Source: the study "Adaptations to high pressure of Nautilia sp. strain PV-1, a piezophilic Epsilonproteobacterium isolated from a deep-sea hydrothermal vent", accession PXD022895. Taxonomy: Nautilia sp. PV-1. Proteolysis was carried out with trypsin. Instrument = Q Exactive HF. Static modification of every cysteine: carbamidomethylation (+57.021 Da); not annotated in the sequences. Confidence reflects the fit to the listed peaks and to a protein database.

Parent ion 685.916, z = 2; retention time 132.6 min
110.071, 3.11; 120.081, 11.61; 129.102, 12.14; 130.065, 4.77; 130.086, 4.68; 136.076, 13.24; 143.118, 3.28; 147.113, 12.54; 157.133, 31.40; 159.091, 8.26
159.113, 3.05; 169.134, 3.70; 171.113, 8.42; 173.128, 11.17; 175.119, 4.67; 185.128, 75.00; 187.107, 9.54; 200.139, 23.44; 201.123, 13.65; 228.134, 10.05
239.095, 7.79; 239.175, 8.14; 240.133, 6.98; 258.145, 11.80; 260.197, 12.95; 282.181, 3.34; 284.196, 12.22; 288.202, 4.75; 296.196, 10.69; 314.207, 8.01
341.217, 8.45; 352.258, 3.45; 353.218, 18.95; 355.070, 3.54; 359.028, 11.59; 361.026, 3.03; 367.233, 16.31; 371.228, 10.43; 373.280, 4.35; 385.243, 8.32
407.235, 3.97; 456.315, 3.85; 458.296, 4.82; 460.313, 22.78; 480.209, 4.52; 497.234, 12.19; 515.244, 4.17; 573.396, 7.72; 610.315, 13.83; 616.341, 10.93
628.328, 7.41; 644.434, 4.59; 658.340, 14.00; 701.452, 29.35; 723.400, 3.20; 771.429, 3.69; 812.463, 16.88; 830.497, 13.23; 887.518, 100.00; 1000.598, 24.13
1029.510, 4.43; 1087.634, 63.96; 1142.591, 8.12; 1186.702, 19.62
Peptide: IAVSLGEGAISIIK
Match confidence: 0.99
Not ruled out: none
Modified residues: none
Calculated mass: 1369.8181 Da
Share of listed intensity explained: 69%
Backbone bonds with an ion: 12 of 13
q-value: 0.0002
Protein: Bifunctional purine biosynthesis protein PurH (purH, B9L973)
Residues: 249-262
Measured neutral mass: 1369.817 Da
Explained peaks:
129.102 y1-H2O
130.086 y1-NH3
143.118 int. AV-CO
147.113 y1
157.133 a2
159.113 int. VS-CO
171.113 int. AV
173.128 int. SL-CO
185.128 b2
187.107 int. VS
201.123 int. SL
240.133 int. AVS-H2O
258.145 int. AVS
260.197 y2
284.196 b3
296.196 int. ISI-H2O
314.207 int. ISI
353.218 b4-H2O
371.228 b4
373.280 y3
385.243 int. AISI
407.235 y8-NH3++
460.313 y4
573.396 y5
644.434 y6
701.452 y7
830.497 y8
887.518 y9
1000.598 y10
1087.634 y11
1186.702 y12